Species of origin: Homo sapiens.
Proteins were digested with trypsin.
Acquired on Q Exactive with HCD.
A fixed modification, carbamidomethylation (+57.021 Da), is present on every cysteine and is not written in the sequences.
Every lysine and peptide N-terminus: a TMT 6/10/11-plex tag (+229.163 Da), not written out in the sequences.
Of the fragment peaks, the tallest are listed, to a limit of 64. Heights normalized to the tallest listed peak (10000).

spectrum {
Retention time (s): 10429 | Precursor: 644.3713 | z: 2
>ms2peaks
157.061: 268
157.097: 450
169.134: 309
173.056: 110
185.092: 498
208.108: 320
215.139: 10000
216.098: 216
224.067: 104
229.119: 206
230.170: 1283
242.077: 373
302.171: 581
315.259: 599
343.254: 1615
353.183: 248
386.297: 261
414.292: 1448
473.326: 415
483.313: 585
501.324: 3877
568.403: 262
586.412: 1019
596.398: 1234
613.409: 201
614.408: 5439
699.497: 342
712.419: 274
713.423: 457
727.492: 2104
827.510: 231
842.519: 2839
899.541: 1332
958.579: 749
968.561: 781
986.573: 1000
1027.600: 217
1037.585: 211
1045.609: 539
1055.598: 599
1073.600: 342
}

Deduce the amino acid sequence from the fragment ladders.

Precursor m/z 644.3713, charge 2+, neutral mass 1286.728 Da.

b series, N-terminal residue first, counted from a proton (1.007):
b1 343.254: +342.247 = L/I with the terminal +229.16
b2 414.292: +71.038 = A
b3 501.324: +87.032 = S
b4 614.408: +113.084 = L/I
b5 727.492: +113.084 = L/I
b6 842.519: +115.027 = D
b7 899.541: +57.022 = G
b8 986.573: +87.032 = S
b9 1073.600: +87.027 = S
From the last b ion to the whole peptide (MH+ - H2O): 196.12 = possibly P + V

These steps get as far as LASLLDGSS<196.12>, leaving the gaps open. Leu and Ile weigh the same, so both are written L.

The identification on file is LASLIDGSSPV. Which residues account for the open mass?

The gap of 196.12 is PV, calculated 196.121.
Total: 1286.728 Da calculated, 1286.728 Da from the precursor.

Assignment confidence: confident
Ions assigned: 157.097 = SP-CO internal, 173.056 = DG internal, 185.092 = SP internal, 215.139 = y2+, 229.119 = ID internal, 230.170 = cleaved tag, 302.171 = y3+, 315.259 = a1+, 343.254 = b1+, 386.297 = a2+, 414.292 = b2+, 473.326 = a3+, 483.313 = b3-H2O+, 501.324 = b3+, 586.412 = a4+, 596.398 = b4-H2O+, 614.408 = b4+, 699.497 = a5+, 727.492 = b5+, 842.519 = b6+, 899.541 = b7+, 958.579 = a8+, 968.561 = b8-H2O+, 986.573 = b8+, 1045.609 = a9+, 1055.598 = b9-H2O+, 1073.600 = b9+